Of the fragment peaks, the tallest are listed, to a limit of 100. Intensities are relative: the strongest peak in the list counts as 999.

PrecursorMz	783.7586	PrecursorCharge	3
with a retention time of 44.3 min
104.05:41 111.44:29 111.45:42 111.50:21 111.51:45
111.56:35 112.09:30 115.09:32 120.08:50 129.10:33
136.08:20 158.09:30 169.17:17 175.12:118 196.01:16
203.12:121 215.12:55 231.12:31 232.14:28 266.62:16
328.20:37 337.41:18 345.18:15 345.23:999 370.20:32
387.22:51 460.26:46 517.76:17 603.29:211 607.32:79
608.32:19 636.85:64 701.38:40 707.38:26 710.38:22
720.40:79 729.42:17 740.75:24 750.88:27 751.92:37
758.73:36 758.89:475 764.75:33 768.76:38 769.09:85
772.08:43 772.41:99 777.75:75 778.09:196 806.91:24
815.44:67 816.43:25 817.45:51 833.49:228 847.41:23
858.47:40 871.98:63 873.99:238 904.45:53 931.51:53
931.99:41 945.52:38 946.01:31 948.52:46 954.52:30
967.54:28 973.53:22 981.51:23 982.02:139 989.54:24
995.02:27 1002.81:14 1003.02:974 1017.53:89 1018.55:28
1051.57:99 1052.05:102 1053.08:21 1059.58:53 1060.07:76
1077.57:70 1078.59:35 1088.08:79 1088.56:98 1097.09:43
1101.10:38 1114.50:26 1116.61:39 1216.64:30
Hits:
  MVRTDLMGLVREDLIFDLGR: 0.99
Precursor mass error: +8.3 ppm
From protein: Adenylyl-sulfate reductase subunit alpha (aprA, A0A4P6HRV0)
Order taken from the database: M1-V2
Fragment annotation: 104.05 is imm(M); 112.09 is imm(R-17); 120.08 is imm(F); 158.09 is y1-17; 175.12 is y1; 203.12 is a2; 215.12 is y2-17; 231.12 is b2; 232.14 is y2; 328.20 is y3-17; 345.23 is y3; 370.20 is b3-17; 387.22 is b3; 460.26 is y4; 603.29 is b5; 607.32 is y5; 636.85 is b11^2; 701.38 is b12^2; 720.40 is y6; 751.92 is y13^2; 758.89 is b13^2; 777.75 is precursor-18^3; 778.09 is precursor-17^3; 806.91 is b14-17^2; 815.44 is b14^2; 817.45 is y14^2; 833.49 is y7; 847.41 is b7; 871.98 is b15^2; 873.99 is y15^2; 904.45 is b8; 931.51 is y16^2; 945.52 is b16^2; 948.52 is y8; 973.53 is y17-17^2; 982.02 is y17^2; 989.54 is a9; 1003.02 is b17^2; 1017.53 is b9; 1051.57 is y18-17^2; 1059.58 is b18^2; 1060.07 is y18^2; 1077.57 is y9; 1088.08 is b19^2; 1101.10 is y19-17^2; 1116.61 is b10; 1216.64 is y10-17

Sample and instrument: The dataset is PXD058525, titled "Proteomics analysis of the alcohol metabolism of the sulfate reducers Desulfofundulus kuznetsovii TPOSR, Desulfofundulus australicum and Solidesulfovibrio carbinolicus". Experimental condition: material: cells; genotype: wild type; treatment: electron donor: ethanol; dose: 20 mM; medium: sulfate basal medium with cobalt and vitamin B12; time: mid-exponential phase. The enzyme used for digestion was trypsin. Instrument: Orbitrap Exploris 480; fragmentation: HCD.